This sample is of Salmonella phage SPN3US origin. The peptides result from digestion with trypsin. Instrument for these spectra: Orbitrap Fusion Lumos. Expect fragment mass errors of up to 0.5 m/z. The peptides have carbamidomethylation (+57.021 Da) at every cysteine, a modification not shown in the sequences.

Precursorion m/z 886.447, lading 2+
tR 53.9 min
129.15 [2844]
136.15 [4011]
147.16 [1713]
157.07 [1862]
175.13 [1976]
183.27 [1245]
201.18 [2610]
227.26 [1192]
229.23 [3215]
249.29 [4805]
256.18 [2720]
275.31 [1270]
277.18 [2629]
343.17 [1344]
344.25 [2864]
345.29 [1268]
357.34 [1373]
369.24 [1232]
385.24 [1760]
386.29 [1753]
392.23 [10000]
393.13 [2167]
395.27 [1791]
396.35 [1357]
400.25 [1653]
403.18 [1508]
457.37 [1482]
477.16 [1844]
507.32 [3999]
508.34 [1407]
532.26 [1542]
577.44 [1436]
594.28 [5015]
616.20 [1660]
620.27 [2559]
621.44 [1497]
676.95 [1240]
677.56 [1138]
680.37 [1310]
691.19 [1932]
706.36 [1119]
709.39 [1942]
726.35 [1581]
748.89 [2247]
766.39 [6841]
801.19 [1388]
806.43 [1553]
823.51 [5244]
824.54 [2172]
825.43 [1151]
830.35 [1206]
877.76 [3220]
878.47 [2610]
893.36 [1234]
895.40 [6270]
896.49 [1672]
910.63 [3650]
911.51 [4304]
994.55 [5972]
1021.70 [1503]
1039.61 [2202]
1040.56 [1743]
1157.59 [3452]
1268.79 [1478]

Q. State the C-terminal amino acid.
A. Lysine [K].

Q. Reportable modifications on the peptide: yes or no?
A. Nope.

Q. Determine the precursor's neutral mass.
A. Subtract 1.00728 from the m/z and multiply the result by 2: 1770.879 Da.

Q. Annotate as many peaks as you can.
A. y1-18 129.15; imm(Y) 136.15; y1 147.16; a2 249.29; y2 275.31; b2 277.18; y3-18 385.24; b3 392.23; b3 13C 393.13; y4 532.26; b5 620.27; y12^2 691.19; y6-17 709.39; y6 726.35; y7-17 806.43; y7 823.51; y7 13C 824.54; p-18^2 877.76; y8 910.63; y9 1039.61; y9 13C 1040.56

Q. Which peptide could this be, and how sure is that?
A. LYDLDIESPGHEQKK
Conf.: 0.99

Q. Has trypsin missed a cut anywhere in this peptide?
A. Yes: after K14 (1 in all).

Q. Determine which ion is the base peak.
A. The signal at m/z 392.23 corresponds to b3, namely the first 3 residues (LYD), charge 1+.

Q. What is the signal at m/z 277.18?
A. The peak at m/z 277.18 belongs to b2, i.e. the first 2 residues (LY), charge 1+.

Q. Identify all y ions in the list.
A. y1, y2, y4, y6, y7, y8, y9 and y12.